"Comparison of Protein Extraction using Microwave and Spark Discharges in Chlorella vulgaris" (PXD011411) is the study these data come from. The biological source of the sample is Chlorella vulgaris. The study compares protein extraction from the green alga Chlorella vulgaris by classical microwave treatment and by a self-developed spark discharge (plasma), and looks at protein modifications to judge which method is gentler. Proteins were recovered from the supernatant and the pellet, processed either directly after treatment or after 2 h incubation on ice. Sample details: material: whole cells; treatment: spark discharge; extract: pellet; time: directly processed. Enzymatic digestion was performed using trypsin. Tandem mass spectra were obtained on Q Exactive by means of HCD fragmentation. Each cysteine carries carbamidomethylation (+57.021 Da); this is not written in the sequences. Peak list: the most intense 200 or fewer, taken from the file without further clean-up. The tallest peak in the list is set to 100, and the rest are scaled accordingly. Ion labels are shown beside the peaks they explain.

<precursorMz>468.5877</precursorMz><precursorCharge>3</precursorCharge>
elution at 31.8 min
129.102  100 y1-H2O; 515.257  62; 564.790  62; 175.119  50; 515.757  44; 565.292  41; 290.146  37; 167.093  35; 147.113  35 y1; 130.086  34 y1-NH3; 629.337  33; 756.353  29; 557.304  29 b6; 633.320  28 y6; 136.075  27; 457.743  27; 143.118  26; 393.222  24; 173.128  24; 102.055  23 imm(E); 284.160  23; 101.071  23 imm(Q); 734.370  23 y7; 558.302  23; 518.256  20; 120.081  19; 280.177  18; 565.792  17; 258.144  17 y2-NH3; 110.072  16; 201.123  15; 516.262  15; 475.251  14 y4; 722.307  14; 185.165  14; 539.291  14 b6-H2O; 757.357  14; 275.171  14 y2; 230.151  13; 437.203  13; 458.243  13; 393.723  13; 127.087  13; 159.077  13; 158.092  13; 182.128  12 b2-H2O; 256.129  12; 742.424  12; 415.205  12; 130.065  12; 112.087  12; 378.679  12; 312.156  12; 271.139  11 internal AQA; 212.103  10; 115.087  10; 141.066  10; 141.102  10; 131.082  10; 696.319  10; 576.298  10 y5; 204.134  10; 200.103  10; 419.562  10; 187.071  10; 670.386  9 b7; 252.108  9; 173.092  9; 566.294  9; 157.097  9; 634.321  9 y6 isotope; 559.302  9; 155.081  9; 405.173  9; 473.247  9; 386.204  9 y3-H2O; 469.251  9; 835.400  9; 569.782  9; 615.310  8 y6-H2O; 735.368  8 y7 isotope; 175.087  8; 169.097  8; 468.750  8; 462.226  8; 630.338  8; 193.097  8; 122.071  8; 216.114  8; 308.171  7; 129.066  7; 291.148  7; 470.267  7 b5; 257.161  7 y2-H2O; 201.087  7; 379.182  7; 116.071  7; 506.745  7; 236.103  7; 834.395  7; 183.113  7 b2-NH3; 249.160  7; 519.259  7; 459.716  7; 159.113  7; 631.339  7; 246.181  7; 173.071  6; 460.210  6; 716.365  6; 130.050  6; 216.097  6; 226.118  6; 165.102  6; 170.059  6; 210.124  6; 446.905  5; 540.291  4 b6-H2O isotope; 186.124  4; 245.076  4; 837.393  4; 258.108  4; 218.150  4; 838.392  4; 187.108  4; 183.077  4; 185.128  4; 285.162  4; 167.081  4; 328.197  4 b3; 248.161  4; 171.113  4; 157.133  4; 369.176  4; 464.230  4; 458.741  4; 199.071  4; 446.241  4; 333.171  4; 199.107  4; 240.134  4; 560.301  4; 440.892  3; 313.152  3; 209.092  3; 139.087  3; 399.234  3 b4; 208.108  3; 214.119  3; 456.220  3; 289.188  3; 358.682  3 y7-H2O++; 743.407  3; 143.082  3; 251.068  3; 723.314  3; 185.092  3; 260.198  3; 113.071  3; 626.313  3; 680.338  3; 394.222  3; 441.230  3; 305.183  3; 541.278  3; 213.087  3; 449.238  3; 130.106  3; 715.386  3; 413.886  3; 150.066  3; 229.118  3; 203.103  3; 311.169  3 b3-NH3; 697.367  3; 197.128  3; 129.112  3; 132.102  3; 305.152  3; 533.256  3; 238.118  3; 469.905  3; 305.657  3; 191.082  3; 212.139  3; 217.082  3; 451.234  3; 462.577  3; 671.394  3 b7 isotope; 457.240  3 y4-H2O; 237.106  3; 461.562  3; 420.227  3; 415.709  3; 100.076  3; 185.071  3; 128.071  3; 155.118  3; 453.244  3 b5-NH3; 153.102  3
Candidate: KAQAASLTGTAEQK
Probability: 0.99
Molecular formula: C58H102N18O22; Calculated monoisotopic mass: 1402.7416 Da; Error: -0.2 ppm; Bond coverage: 10 of 13; Neutral mass: 1402.741 Da; Cleavage: one end was not made by the enzyme; Order not shown by the fragments: K1-Q3, A11-E12